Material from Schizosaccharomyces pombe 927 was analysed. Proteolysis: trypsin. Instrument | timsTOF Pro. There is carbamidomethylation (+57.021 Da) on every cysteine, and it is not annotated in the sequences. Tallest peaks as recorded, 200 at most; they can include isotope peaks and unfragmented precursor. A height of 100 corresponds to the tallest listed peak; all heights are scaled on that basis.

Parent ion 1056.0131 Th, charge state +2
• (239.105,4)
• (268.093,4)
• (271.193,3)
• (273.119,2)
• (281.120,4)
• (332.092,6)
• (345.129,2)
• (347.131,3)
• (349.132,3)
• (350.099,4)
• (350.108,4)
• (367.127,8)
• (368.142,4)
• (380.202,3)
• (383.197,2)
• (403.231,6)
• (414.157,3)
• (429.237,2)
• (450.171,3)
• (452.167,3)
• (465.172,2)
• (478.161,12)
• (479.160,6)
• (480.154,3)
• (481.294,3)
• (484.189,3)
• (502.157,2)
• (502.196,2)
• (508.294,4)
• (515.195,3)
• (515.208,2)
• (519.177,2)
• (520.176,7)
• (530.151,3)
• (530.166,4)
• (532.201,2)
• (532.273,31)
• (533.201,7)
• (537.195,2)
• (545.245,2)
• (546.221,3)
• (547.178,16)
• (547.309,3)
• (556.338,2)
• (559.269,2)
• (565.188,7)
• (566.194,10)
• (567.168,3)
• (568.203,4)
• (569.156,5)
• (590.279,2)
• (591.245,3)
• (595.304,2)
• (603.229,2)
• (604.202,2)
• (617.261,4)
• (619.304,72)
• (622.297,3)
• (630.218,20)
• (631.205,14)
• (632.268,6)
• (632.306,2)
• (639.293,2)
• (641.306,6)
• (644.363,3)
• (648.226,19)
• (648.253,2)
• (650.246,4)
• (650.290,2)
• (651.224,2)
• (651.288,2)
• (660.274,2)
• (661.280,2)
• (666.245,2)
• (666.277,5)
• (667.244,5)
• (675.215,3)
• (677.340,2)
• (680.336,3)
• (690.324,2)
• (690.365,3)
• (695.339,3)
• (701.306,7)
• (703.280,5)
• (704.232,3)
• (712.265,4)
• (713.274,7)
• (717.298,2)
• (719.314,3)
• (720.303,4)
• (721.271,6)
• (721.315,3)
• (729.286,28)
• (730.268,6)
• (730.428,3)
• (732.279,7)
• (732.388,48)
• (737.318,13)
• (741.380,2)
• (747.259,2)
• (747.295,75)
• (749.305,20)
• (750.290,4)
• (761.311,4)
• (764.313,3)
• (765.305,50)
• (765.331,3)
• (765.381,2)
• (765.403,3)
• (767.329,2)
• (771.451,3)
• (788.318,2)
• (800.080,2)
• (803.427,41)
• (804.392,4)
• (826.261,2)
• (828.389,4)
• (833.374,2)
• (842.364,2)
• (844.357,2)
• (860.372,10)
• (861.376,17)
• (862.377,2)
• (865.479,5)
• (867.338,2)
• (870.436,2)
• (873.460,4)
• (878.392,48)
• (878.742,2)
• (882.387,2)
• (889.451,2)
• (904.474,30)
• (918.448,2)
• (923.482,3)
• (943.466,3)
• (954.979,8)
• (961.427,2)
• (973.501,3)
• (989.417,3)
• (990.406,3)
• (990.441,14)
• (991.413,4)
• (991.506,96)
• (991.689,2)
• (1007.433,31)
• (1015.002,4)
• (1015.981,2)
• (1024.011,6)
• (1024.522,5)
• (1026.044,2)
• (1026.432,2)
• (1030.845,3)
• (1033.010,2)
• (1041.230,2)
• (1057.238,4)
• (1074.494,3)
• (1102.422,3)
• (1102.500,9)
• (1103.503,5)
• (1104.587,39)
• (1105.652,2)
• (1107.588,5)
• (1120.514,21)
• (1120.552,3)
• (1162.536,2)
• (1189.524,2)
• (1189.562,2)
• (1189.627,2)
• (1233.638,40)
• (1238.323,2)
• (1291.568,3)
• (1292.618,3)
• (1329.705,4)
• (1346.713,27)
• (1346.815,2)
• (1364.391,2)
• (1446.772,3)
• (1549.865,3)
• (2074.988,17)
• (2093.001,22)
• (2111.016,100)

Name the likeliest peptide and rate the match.
DSM[+15.9949]QSTVLEISTALSEIDR (secure)

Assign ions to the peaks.
273.12 (y2-NH3), 332.09 (b3-H2O), 350.10 (b3), 403.23 (y3), 478.16 (b4), 479.16 (b4 13C), 532.27 (y4), 537.20 (a5), 547.18 (b5-H2O), 565.19 (b5), 619.30 (y5), 648.23 (b6-H2O), 666.25 (b6), 701.31 (b7-CH4SO), 732.39 (y6), 737.32 (a7), 747.30 (b7-H2O), 765.31 (b7), 765.40 (y14-NH3 2+), 803.43 (y7), 860.37 (b8-H2O), 861.38 (b8-NH3), 862.38 (b8-NH3 13C), 878.39 (b8), 904.47 (y8), 954.98 (y17 2+), 973.50 (y9-H2O), 989.42 (b9-H2O), 990.41 (b9-NH3), 991.41 (b9-NH3 13C), 991.51 (y9), 1007.43 (b9), 1024.01 (p-CH4SO 2+), 1024.52 (p-CH4SO 2+ 13C), 1102.50 (b10-H2O), 1103.50 (b10-H2O 13C), 1104.59 (y10), 1120.51 (b10), 1189.52 (b11-H2O), 1233.64 (y11), 1291.57 (b12-NH3), 1329.71 (y12-NH3), 1346.71 (y12), 2111.02 (p)

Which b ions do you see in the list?
b3, b4, b5, b6, b7, b8, b9 and b10.